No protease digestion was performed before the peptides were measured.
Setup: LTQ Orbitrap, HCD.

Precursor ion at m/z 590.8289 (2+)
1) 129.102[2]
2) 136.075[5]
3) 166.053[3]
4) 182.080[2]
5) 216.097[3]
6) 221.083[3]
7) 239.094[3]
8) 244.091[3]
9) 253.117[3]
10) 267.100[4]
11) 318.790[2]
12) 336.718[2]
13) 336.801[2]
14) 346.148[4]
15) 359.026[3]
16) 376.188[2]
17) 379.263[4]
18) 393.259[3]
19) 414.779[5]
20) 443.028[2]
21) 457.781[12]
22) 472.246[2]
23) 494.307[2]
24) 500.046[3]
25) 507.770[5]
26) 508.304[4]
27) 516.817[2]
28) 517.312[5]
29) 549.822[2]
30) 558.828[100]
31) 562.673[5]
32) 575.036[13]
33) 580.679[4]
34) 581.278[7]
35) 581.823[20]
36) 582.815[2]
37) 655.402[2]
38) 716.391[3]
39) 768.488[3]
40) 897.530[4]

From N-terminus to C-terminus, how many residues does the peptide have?
9 residues long.

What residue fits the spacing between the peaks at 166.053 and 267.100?
Gap of 101.047 observed, consistent with residue mass 101.048 for threonine (T).

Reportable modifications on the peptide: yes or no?
Yes, this peptide carries oxidation on M9.

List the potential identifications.
- RRVFIIETM[Oxidation] (99%)

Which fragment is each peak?
166.053	y1
267.100	y2
336.718	b5²⁺
393.259	b6²⁺
457.781	b7²⁺
508.304	b8²⁺
558.828	precursor-CH4SO²⁺
581.823	precursor-H2O²⁺
655.402	b5-NH3
768.488	b6-NH3
897.530	b7-NH3

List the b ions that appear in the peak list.
b5, b6, b7 and b8.

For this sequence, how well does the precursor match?
A theoretical m/z of 590.8290 puts the error at -0.1 ppm.

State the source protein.
ATP-dependent 6-phosphofructokinase, muscle type (PFKM, P08237), residues 565 to 573 (other genes whose proteins hold it: 1).